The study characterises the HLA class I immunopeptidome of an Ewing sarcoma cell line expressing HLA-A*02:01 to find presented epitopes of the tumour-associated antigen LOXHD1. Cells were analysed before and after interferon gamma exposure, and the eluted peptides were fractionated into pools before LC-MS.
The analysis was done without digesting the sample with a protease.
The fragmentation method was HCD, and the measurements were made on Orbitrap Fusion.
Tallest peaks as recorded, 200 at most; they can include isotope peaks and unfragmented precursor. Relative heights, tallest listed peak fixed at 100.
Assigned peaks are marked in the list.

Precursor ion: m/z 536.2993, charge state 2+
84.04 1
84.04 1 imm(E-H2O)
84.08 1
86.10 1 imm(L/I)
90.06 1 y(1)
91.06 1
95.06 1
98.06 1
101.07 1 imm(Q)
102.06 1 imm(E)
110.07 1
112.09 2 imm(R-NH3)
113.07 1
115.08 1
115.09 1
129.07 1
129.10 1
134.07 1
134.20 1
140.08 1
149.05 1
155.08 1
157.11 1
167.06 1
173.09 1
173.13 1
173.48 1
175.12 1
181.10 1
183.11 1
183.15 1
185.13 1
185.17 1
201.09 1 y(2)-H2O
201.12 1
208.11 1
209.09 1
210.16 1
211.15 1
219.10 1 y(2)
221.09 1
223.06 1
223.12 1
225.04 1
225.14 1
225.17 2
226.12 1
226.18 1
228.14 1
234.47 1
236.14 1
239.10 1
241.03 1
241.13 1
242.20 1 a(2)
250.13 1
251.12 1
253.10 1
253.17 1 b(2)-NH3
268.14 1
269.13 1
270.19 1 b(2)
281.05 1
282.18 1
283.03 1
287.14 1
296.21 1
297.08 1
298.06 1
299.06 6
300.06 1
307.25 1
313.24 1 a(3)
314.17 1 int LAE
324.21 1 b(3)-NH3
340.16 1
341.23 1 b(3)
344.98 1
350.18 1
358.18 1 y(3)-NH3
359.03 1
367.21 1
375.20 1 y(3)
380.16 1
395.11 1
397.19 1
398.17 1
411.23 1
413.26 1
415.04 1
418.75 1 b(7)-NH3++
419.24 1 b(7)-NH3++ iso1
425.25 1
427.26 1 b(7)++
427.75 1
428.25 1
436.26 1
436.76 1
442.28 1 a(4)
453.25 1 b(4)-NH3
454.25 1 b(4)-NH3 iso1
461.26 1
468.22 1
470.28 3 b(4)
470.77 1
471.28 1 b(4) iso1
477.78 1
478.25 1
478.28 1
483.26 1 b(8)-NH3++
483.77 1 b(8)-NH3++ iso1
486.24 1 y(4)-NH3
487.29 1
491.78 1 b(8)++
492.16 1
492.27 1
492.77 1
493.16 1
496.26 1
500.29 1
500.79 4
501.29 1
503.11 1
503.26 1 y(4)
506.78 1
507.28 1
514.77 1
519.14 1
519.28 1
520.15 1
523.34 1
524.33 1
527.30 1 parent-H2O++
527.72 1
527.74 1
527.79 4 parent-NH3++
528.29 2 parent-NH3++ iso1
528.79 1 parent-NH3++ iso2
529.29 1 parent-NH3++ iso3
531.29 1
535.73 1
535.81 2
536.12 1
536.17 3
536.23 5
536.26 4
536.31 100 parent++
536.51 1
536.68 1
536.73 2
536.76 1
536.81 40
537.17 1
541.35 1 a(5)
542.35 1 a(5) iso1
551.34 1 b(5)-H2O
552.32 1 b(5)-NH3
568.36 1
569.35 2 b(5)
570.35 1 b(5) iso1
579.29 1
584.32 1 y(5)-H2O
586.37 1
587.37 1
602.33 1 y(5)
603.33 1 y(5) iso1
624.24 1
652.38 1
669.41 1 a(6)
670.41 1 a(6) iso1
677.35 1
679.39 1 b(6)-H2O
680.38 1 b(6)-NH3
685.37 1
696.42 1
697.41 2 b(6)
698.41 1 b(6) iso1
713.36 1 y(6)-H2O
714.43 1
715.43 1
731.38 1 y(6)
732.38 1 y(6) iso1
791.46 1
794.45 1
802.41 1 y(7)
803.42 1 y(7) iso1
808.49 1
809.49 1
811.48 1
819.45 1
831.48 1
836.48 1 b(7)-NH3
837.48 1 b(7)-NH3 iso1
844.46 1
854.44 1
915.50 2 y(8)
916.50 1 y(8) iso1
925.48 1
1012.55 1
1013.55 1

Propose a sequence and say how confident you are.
{"RLAEVQREA": "99%"}

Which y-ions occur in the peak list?
y1, y2, y3, y4, y5, y6, y7 and y8.

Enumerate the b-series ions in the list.
b2, b3, b4, b5, b6, b7 and b8.